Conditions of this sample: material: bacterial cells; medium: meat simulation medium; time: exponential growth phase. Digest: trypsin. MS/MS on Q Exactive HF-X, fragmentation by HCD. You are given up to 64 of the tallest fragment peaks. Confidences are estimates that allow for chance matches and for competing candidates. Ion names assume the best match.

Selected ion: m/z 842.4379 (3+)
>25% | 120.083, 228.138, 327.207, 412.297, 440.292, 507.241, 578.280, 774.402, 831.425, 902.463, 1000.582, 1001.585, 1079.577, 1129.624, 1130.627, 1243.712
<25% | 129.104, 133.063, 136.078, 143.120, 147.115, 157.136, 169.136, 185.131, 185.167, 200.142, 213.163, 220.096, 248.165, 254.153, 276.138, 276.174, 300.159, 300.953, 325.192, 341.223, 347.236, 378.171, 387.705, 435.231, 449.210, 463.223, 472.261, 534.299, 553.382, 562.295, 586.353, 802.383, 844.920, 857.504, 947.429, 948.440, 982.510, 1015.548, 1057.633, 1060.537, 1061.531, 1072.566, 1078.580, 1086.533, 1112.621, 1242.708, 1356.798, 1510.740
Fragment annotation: 507.241 is y5, 578.280 is y6 +A, 774.402 is y8 +PV, 387.705 is y8++, 831.425 is y9 +G, 902.463 is y10 +A, 1015.548 is y11 +I, 1072.566 is y12 +G, 844.920 is y18++, 982.510 is y20++ +FK, 185.131 is b2 +IA, 300.159 is b3 +D, 463.223 is b4 +Y, 562.295 is b5 +V, 1510.740 is b14, 157.136 is a2, 435.231 is a4, 534.299 is a5, 228.138 is internal-VAG, 254.153 is internal-GPV, 325.192 is internal-AGPV, 378.171 is internal-DYV, 449.210 is internal-ADYV, 120.083 is F immonium, 136.078 is Y immonium
Likeliest peptide: IADYVFKPN(deam)AEGFGIAGPVAGMSGR
Confidence in the match: 80%
Close rivals: IADYVFKPNAEGFGIAGPVAGMSGR via the M+1 peak (prob. 5%)
Observed mass: 2524.292 Da